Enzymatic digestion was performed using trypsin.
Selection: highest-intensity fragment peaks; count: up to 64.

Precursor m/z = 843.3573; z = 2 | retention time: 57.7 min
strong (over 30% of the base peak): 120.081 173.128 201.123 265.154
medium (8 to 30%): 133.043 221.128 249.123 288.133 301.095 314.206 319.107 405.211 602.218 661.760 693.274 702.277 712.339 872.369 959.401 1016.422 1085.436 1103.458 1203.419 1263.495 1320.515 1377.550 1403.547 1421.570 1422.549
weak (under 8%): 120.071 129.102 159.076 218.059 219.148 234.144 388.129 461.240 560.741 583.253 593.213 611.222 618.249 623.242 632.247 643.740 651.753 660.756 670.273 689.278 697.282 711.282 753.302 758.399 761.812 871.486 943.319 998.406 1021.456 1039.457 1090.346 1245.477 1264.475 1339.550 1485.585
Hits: {"TVLM[+15.9949]NHC[+57.0215]SGSC[+57.0215]GTFV": "secure, 98%"}
PTMs: oxidation on M4, carbamidomethylation on C7 and carbamidomethylation on C11
Formula: C68H108N20O24S3
Error: -0.4 ppm
Explained intensity: 76%
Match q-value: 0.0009
From protein: Mucin-2 (MUC2, Q02817)
Residues: 5202-5216
Protein's organism: Homo sapiens
Neutral mass: 1684.700 Da
Fragment assignments: 120.08 (Imm-F) | 133.04 (Imm-C(cam)) | 159.08 (int. GT) | 173.13 (a2) | 201.12 (b2) | 218.06 (int. C[+57.0215]G) | 221.13 (int. TF-CO) | 249.12 (int. TF) | 265.15 (y2) | 301.10 (int. C[+57.0215]GT-H2O) | 314.21 (b3) | 319.11 (int. C[+57.0215]GT) | 405.21 (y4-H2O) | 461.24 (b4) | 583.25 (y5) | 623.24 (b11-H2O²⁺) | 632.25 (b11²⁺) | 651.75 (b12-H2O²⁺) | 660.76 (b12²⁺) | 702.28 (b13-H2O²⁺) | 711.28 (b13²⁺) | 712.34 (b6) | 872.37 (b7) | 959.40 (b8) | 998.41 (b9-H2O) | 1016.42 (b9) | 1039.46 (b10-CH4SO) | 1085.44 (b10-H2O) | 1103.46 (b10) | 1245.48 (b11-H2O) | 1263.50 (b11) | 1320.52 (b12) | 1403.55 (b13-H2O) | 1421.57 (b13) | 1485.59 (y13)